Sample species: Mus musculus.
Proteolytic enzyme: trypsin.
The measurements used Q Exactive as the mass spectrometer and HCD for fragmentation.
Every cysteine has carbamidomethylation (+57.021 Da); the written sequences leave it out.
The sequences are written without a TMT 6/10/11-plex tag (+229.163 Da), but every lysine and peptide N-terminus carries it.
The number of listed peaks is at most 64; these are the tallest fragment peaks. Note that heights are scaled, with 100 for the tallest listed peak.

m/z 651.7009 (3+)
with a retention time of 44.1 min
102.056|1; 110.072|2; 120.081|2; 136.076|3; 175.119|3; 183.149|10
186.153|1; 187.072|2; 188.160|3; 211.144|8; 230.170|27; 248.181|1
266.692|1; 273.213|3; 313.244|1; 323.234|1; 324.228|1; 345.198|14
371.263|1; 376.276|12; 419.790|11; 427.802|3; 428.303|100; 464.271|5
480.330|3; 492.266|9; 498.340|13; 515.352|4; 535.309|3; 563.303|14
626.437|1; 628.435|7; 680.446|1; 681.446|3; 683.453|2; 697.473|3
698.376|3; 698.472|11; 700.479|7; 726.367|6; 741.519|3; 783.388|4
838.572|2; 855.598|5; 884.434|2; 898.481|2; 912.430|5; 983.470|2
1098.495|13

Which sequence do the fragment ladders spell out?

The precursor is at m/z 651.7009, its charge is 3+, and its neutral mass is 1952.081 Da.

b series, read from the N-terminus, beginning at a proton (1.007):
b1 345.198: +344.191 = D with the terminal +229.16
b2 492.266: +147.068 = F
b3 563.303: +71.037 = A
b4 726.367: +163.064 = Y
b5 783.388: +57.021 = G
b6 912.430: +129.042 = E
b7 983.470: +71.040 = A
b8 1098.495: +115.025 = D
How far from the last b ion to MH+ minus water? 836.58 = a gap of unknown composition

That gives DFAYGEAD<gap 836.58>; these steps do not settle the rest.

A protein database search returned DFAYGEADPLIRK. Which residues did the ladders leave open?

The gap of 836.58 is PLIRK(+229.16), calculated 836.580.
Calculated mass 1952.077 Da; observed 1952.081 Da.

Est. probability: 99%
Fragment assignments: y(1) = 376.276, y(2)(2+) = 266.692, y(3)(2+) = 323.234, y(5) = 855.598, y(5)(2+) = 428.303, b(1) = 345.198, b(2) = 492.266, b(3) = 563.303, b(4) = 726.367, b(5) = 783.388, b(6) = 912.430, b(7) = 983.470, b(8) = 1098.495, y(2)-17 = 515.352, y(3)-17 = 628.435, y(4)-17 = 741.519, y(4)-17(2+) = 371.263, y(5)-17 = 838.572, y(5)-17(2+) = 419.790, a(2) = 464.271, a(3) = 535.309, a(4) = 698.376, a(6) = 884.434, int PL-28 = 183.149, int GE = 187.072, int PL = 211.144, int PLI = 324.228, int PLIR = 480.330, E immonium = 102.056, F immonium = 120.081, Y immonium = 136.076, intact tag = 230.170